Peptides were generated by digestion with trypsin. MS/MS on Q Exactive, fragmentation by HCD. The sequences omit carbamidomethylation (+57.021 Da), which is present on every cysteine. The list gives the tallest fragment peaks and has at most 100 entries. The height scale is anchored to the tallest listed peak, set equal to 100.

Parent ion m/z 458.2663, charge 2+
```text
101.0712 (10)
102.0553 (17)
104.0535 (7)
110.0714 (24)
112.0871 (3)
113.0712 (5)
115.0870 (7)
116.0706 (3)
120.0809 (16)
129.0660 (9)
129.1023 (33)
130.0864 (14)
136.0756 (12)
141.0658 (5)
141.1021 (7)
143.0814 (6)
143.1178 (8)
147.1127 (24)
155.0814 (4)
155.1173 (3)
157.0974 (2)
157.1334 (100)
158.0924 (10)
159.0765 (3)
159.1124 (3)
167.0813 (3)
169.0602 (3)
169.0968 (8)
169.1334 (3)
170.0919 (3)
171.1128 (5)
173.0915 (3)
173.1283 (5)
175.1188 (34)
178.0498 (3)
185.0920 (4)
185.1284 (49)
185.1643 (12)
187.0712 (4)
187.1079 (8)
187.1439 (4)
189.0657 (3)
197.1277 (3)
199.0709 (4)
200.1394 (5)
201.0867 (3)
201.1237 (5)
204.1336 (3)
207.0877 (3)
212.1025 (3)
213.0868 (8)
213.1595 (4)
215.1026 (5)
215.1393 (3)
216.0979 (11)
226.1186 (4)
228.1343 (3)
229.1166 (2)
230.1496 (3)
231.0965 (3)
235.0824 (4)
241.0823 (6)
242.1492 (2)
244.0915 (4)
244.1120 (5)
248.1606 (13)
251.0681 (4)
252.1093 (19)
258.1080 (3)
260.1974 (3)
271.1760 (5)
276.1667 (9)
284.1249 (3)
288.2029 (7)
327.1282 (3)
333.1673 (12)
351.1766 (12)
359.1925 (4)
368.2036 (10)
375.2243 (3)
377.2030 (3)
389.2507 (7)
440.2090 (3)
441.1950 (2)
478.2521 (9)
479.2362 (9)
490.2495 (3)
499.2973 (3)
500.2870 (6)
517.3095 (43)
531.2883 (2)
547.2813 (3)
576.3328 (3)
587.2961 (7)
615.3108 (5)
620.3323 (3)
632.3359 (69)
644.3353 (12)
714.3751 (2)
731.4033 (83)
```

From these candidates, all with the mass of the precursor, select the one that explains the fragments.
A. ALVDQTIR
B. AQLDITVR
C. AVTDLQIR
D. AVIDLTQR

A
Ion matches (b and y): 7 for A, 1 for B, 3 for C and 4 for D.

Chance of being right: 99%
Annotation: y1 = 175.12, y2 = 288.20, y3 = 389.25, y4 = 517.31, y5 = 632.34, y6 = 731.40, b2 = 185.13, y1-NH3 = 158.09, y2-NH3 = 271.18, y4-H2O = 499.30, y4-NH3 = 500.29, y5-NH3 = 615.31, y6-NH3 = 714.38, a2 = 157.13, internal-LV-CO = 185.16, internal-VD-CO = 187.11, internal-TI-CO = 187.14, internal-TI-H2O = 197.13, internal-LV = 213.16, internal-VD = 215.10, internal-TI = 215.14, internal-DQ-CO = 216.10, internal-DQ = 244.09, imm(Q) = 101.07, imm(R-NH3) = 112.09